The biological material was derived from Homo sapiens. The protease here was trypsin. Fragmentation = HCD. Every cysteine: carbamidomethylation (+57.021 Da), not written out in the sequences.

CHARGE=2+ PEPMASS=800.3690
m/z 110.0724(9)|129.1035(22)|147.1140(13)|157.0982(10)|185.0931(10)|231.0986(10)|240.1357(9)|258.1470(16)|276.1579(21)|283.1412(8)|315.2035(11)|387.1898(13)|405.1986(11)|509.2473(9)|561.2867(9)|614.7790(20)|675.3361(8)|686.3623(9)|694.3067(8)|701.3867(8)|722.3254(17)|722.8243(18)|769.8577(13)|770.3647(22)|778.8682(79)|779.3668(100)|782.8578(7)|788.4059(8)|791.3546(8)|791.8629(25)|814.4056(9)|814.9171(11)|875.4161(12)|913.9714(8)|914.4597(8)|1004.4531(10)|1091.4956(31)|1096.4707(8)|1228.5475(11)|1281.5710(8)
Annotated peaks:
147.11 y1
276.16 y2
405.20 y3
561.29 y5
675.34 y6
875.42 y8
1004.45 y9
1091.50 y10
1228.55 y11
614.78 y11^2
722.33 y14^2
157.10 b1
509.25 b5
1096.47 b11
258.15 y2-H2O
387.19 y3-H2O
1281.57 y12-H2O
283.14 b3-H2O
129.10 a1
791.35 precursor-H2O^2
791.86 precursor-NH3^2
110.07 immonium H
722.82 y14^2 iso1
Best candidate: [Carbamyl]-LGSAHSEAENGVEEK
Conf.: 99%
Modifications: carbamylation on the N-terminus
Chemical formula: C64H102N20O28
Error: +3.9 ppm
Explained intensity: 49%
Bonds covered: 11 of 14
Organism: Homo sapiens
Precursor neutral mass: 1598.723 Da